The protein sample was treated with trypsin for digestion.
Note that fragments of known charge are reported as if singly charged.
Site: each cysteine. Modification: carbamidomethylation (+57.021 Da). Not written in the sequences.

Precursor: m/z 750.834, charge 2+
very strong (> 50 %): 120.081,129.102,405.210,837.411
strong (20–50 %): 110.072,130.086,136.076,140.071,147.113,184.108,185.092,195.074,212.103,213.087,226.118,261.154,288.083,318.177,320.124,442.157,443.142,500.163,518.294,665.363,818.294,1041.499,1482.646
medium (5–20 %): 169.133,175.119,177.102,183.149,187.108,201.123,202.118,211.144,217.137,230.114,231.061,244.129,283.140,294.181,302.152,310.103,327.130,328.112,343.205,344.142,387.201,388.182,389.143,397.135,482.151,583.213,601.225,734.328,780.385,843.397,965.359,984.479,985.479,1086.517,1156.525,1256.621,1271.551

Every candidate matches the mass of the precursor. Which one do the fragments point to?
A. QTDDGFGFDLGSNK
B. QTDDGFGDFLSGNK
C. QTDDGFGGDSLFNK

Select B (QTDDGFGDFLSGNK).

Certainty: secure
Fragment assignments: y4 (405.210) | y1-H2O (129.102) | y8 (837.411) | immonium F (120.081) | y3 (318.177) | y2 (261.154) | y1 (147.113) | y6 (665.363) | y10 (1041.499) | internal-DDG (288.083) | b5-NH3 (500.163) | y5 (518.294) | b4-H2O (442.157) | internal-DGF (320.124) | b2-NH3 (213.087) | b2-H2O (212.103) | b8-H2O (818.294) | y1-NH3 (130.086) | b4-NH3 (443.142) | b9-H2O (965.359) | a2 (202.118) | b2 (230.114) | y12 (1271.551) | y7 (780.385) | y2-NH3 (244.129) | internal-DD (231.061) | b3-H2O (327.130) | internal-LS (201.123) | y9 (984.479) | b3-NH3 (328.112) | y11 (1156.525) | y4-H2O (387.201) | y4-NH3 (388.182)